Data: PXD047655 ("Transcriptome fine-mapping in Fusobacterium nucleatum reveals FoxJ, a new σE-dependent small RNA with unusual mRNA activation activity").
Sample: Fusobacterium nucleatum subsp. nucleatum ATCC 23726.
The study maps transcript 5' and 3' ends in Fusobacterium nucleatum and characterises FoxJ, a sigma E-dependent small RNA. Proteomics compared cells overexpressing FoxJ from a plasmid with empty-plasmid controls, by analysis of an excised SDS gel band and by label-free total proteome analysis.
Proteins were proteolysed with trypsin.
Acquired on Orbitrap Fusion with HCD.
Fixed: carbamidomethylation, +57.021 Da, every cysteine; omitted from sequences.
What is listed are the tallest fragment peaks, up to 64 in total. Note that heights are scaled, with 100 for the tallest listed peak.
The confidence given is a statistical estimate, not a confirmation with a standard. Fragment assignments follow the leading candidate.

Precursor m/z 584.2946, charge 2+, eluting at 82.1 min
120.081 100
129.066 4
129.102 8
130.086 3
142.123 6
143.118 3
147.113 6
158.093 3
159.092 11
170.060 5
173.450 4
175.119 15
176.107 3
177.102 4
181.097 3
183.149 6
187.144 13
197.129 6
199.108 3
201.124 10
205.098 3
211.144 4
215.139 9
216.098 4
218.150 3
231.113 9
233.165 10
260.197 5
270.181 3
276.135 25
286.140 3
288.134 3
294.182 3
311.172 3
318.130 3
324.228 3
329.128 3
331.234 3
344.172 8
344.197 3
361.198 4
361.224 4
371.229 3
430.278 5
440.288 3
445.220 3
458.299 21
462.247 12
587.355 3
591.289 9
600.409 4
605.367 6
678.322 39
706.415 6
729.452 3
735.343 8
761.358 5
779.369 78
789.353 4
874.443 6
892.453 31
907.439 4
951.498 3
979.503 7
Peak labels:
175.12 → y(1)
361.20 → y(2)
462.25 → y(3)
591.29 → y(4)
678.32 → y(5)
779.37 → y(6)
892.45 → y(7)
129.07 → b(2)
276.14 → b(3)
158.09 → y(1)-NH3
344.17 → y(2)-NH3
445.22 → y(3)-NH3
761.36 → y(6)-H2O
874.44 → y(7)-H2O
177.10 → int GF-CO
205.10 → int GF
288.13 → int TW
318.13 → int TSE
120.08 → imm. F
159.09 → imm. W
Leading candidate: AGFLTSETWR - secure
Elemental formula: C53H78N14O16
Calculated monoisotopic mass: 1166.5720 Da
Matched intensity: 62%
Source protein: Autotransporter domain-containing protein (HMPREF0397_1414, D5RDX9)
Taxon: Fusobacterium nucleatum
Neutral mass: 1166.575 Da
Order not shown by the fragments: A1-G2
Further peaks fit a co-eluting peptide: ITNMTFPTIK/2 at m/z 583.32, with y(1) 147.11, b(2) 215.14, y(2) 260.20, y(4) 458.30, y(5) 605.37, y(6) 706.42, y(8) 951.50